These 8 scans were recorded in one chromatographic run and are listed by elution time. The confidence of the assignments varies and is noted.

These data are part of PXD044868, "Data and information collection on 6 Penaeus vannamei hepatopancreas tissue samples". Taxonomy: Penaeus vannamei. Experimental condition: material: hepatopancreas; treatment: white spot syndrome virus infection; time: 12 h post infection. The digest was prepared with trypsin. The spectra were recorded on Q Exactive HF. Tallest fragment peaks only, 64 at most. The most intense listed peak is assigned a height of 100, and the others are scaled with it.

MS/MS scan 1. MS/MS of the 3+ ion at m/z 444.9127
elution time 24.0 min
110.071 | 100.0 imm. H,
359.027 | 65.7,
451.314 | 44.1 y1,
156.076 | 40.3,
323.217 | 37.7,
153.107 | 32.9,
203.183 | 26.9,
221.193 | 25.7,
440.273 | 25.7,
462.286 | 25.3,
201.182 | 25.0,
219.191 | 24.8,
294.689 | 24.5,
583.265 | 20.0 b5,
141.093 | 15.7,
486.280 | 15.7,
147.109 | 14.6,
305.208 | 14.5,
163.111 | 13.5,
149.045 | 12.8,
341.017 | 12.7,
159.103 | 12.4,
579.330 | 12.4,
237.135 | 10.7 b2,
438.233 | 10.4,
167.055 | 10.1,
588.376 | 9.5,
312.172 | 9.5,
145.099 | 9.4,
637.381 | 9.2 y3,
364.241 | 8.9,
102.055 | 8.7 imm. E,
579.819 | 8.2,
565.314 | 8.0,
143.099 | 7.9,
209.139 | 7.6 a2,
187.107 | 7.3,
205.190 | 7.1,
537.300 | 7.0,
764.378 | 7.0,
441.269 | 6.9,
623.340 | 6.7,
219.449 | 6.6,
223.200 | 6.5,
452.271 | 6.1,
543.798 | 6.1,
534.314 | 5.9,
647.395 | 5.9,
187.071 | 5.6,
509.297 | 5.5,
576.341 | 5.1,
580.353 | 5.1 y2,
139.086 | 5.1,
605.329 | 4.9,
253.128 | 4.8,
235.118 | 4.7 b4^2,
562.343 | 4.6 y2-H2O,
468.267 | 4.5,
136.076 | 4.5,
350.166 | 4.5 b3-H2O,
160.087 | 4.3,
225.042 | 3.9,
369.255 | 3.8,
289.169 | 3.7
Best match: HVMTNLGEK(itraq8)
Confidence in the match: highly likely, 85%
PTMs: an iTRAQ 8-plex tag on K9
Matched intensity: 24%
Bonds covered: 6 of 8
Observed mass: 1331.716 Da
Order taken from the database: H1-V2, M3-T4

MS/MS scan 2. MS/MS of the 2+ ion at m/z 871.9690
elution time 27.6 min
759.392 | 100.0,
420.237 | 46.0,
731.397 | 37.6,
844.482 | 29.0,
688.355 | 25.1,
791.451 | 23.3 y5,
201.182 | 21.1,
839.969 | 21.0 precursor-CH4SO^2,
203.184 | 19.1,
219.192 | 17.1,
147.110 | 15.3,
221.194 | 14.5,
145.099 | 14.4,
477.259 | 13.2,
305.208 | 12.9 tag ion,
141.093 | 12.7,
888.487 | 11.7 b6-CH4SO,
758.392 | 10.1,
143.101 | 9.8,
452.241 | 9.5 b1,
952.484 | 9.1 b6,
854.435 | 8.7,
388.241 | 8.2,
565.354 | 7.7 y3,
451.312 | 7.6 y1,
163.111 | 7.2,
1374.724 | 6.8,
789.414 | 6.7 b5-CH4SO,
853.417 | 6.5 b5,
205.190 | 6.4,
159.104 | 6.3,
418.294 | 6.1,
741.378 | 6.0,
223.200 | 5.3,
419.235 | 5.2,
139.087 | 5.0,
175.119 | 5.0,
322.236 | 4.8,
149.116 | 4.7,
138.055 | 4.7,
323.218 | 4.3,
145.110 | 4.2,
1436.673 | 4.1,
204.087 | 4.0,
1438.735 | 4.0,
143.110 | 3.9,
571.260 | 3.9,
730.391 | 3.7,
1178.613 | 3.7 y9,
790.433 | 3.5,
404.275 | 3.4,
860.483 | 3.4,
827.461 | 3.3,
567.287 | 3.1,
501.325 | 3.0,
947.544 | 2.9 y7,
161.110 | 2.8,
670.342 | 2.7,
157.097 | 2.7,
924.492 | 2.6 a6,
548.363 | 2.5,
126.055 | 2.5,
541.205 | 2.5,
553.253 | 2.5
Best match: (itraq8)-M(ox)IC(cam)AGVPEGGK(itraq8)
Confidence in the match: more likely than not, 75%
Observed mass: 1741.923 Da

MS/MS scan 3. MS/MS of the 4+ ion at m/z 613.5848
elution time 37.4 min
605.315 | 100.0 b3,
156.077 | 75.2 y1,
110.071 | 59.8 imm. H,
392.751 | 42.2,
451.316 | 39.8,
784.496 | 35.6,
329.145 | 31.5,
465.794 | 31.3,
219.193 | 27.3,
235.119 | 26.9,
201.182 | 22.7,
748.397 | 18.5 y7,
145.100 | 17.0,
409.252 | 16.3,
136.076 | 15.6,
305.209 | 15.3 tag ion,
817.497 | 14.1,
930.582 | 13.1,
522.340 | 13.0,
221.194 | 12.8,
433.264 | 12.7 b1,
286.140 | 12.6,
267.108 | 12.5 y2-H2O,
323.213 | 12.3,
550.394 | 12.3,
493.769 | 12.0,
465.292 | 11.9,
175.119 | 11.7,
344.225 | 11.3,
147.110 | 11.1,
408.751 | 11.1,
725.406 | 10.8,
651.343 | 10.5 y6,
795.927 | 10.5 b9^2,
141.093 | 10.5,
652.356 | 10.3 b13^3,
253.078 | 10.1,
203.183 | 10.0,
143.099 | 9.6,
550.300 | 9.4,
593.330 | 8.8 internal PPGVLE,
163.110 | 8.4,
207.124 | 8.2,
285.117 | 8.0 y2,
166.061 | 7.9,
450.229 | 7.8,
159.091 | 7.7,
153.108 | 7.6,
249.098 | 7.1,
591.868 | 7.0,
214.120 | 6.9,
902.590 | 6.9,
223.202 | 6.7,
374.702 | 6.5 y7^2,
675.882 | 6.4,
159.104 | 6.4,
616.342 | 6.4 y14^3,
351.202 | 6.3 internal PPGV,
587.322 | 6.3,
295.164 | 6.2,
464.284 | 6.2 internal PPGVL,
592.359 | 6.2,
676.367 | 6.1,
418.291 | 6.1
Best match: (itraq8)-QGDPHGK(itraq8)FDLPPGVLEH
Confidence in the match: almost certain, 99%
PTMs: an iTRAQ 8-plex tag on the N-terminus and an iTRAQ 8-plex tag on K7
Matched intensity: 36%
Bonds covered: 8 of 16
Observed mass: 2450.310 Da
Peptide ends: one end was not made by the enzyme
Order taken from the database: G2-D3, P4-D9, P12-G13, V14-L15

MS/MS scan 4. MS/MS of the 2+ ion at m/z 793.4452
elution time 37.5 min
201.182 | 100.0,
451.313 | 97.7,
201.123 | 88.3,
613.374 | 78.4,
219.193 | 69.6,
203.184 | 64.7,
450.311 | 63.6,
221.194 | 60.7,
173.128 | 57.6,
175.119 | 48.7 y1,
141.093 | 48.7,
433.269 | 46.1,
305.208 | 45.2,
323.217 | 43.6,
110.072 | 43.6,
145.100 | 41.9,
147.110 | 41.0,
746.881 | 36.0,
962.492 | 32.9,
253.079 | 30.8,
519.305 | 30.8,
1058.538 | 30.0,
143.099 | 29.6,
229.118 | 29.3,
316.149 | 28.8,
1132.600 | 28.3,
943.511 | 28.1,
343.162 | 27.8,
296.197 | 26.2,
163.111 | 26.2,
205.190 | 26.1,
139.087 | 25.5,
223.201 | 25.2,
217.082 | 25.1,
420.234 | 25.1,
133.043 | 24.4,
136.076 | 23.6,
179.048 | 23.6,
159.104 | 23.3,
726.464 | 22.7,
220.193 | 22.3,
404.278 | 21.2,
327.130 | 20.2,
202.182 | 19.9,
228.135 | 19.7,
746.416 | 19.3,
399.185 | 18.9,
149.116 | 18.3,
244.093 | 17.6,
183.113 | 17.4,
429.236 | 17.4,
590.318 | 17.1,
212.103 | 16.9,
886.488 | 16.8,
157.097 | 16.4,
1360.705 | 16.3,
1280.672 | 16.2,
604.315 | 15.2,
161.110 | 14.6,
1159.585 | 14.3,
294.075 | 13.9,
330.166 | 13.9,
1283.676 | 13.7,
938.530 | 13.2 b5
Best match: (itraq8)-RSRSFQVGSTR selected as M+1
Confidence in the match: less likely, 25%
Competing matches: (itraq8)-QWEDALSK(itraq8) selected as M+1 [less likely, 5%]
Observed mass: 1584.876 Da (M+1 peak)

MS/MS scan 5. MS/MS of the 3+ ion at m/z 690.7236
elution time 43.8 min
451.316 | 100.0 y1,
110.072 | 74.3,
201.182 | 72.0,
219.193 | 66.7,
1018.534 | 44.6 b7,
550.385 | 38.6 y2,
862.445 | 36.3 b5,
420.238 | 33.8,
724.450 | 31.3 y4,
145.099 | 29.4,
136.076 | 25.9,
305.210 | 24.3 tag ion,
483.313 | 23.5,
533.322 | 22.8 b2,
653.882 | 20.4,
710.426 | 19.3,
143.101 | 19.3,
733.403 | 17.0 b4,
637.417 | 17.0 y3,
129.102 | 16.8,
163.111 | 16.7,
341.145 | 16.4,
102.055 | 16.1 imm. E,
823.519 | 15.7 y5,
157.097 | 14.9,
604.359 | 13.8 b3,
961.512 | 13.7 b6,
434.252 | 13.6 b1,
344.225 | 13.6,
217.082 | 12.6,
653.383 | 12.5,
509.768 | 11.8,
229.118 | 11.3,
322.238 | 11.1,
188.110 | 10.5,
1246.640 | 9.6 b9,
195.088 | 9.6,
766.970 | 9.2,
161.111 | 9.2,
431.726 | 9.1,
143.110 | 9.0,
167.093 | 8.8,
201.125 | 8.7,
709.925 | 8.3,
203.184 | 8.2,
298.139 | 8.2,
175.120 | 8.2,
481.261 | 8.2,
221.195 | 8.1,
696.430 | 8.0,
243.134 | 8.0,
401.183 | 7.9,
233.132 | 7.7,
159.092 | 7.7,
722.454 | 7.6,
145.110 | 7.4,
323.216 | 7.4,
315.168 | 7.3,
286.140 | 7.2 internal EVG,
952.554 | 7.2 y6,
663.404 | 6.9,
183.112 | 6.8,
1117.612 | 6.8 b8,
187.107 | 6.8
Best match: (itraq8)-EVAEEVGVEVSSVK(itraq8) selected as M+1
Confidence in the match: almost certain, 99%
PTMs: an iTRAQ 8-plex tag on the N-terminus and an iTRAQ 8-plex tag on K14
Matched intensity: 37%
Bonds covered: 13 of 13
Observed mass: 2069.149 Da (M+1 peak)
Order taken from the database: none

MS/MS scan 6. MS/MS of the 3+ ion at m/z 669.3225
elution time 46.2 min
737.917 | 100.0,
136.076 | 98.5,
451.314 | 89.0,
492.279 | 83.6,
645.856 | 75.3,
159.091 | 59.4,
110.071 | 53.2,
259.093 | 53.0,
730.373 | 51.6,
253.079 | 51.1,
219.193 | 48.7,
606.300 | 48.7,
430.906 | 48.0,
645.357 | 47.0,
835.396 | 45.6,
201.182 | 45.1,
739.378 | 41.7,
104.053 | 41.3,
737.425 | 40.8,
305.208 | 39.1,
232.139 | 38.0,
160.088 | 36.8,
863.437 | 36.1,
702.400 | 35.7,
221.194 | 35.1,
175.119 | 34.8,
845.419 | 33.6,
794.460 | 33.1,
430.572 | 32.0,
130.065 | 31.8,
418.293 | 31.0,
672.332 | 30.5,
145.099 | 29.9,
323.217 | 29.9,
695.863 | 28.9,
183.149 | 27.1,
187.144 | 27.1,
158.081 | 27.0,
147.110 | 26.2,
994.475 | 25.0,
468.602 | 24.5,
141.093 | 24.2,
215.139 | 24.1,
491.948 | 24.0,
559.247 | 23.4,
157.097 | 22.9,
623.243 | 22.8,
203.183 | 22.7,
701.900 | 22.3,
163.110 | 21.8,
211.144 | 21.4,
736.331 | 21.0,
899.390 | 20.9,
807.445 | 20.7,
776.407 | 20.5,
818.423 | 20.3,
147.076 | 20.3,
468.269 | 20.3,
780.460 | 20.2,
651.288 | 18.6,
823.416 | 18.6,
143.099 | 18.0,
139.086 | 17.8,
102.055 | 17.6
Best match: no reliable match
Observed mass: 2004.946 Da

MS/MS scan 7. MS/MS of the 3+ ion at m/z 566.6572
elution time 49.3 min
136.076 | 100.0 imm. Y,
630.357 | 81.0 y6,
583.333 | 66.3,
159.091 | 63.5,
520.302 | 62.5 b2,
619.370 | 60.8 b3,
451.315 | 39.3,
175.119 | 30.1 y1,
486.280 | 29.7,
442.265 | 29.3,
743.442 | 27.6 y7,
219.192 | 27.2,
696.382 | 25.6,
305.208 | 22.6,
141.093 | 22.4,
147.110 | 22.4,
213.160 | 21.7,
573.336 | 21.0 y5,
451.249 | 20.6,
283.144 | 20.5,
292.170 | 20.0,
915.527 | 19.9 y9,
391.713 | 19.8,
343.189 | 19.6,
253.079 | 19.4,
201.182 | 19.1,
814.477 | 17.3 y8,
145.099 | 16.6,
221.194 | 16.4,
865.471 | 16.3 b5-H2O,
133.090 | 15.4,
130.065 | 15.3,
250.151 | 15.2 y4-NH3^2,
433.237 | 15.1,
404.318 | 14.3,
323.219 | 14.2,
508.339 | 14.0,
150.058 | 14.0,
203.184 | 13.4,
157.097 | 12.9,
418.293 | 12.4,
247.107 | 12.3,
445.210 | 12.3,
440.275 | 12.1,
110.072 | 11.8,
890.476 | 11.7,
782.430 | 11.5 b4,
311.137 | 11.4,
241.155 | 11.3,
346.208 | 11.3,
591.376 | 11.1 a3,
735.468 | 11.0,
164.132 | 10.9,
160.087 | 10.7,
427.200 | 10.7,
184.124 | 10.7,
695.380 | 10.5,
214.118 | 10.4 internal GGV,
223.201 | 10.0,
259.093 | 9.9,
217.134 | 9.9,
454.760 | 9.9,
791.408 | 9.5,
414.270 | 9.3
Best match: (itraq8)-TNVYTAIGGVLER selected as M+1
Confidence in the match: almost certain, 99%
PTMs: an iTRAQ 8-plex tag on the N-terminus
Matched intensity: 35%
Bonds covered: 8 of 12
Observed mass: 1696.950 Da (M+1 peak)
Order taken from the database: T1-N2, G9-E12

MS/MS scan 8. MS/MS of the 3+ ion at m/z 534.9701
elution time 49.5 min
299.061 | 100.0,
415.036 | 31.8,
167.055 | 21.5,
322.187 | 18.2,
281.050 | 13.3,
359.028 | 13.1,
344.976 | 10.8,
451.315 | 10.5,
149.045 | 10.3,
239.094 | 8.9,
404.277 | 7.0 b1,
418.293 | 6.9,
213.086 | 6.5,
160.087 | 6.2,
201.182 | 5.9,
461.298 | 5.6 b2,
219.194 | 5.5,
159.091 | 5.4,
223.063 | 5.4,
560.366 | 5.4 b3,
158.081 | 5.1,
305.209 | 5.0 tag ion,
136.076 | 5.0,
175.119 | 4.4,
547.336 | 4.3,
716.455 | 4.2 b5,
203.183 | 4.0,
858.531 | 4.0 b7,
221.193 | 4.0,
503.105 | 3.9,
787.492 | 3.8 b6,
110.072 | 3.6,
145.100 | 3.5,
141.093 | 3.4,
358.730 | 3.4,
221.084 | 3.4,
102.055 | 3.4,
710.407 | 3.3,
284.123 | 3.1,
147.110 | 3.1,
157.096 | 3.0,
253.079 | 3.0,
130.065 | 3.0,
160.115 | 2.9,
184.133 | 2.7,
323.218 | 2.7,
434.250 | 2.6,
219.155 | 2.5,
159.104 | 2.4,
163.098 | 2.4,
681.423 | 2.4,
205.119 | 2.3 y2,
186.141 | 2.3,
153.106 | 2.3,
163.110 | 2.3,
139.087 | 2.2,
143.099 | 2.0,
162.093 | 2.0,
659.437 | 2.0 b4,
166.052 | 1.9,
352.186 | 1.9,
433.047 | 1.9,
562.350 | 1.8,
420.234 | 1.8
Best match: (itraq8)-VGVVGAALGSPDASV
Confidence in the match: highly likely, 90%
PTMs: an iTRAQ 8-plex tag on the N-terminus
Matched intensity: 9%
Bonds covered: 8 of 14
Observed mass: 1601.888 Da
Peptide ends: one end was not made by the enzyme
Order taken from the database: L8-A13, S14-V15